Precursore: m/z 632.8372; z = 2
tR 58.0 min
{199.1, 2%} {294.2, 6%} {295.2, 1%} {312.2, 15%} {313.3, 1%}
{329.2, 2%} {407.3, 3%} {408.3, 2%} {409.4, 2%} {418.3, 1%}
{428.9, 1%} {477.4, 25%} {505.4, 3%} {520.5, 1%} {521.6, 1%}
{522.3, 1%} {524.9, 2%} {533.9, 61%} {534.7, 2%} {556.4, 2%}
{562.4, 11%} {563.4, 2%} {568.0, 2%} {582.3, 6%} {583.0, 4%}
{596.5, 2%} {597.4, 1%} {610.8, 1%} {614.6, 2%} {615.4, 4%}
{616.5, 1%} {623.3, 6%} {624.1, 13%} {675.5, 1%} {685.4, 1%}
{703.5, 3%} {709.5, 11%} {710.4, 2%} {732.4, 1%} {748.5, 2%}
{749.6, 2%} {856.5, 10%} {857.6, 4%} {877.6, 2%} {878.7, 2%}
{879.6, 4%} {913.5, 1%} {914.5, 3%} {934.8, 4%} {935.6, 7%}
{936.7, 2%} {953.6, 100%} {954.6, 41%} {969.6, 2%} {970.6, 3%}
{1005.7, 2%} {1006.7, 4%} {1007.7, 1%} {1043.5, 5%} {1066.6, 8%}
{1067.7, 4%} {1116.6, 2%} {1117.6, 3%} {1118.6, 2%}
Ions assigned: 505.4: y5, 562.4: y6, 709.5: y7, 856.5: y8, 953.6: y9, 477.4: y9^2, 1066.6: y10, 533.9: y10^2, 582.3: y11^2, 199.1: b2, 312.2: b3, 703.5: b6, 935.6: y9-H2O, 294.2: b3-H2O, 1005.7: a10, 624.1: prec-H2O^2, 563.4: y6 M+1, 710.4: y7 M+1, 857.6: y8 M+1, 936.7: y9-H2O M+1, 954.6: y9 M+1, 1067.7: y10 M+1
Proposed sequence: TPLPFFGSSVGR (confidence 0.99)
Precursor error: -1.0 ppm
Matched intensity: 79%
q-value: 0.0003
Residues the ladder does not order: S8-R12

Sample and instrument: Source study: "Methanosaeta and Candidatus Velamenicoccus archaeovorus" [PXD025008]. Experimental condition: run type: fraction series; organism: Methanosaeta and Candidatus Velamenicoccus archaeovorus (enrichment culture); material: cells; medium: methanogenic medium with limonene as carbon source; fraction: gel slice 10. Digestion protease: trypsin. Instrument: LTQ Orbitrap Velos, CID. Fragment tolerance: 0.5 m/z.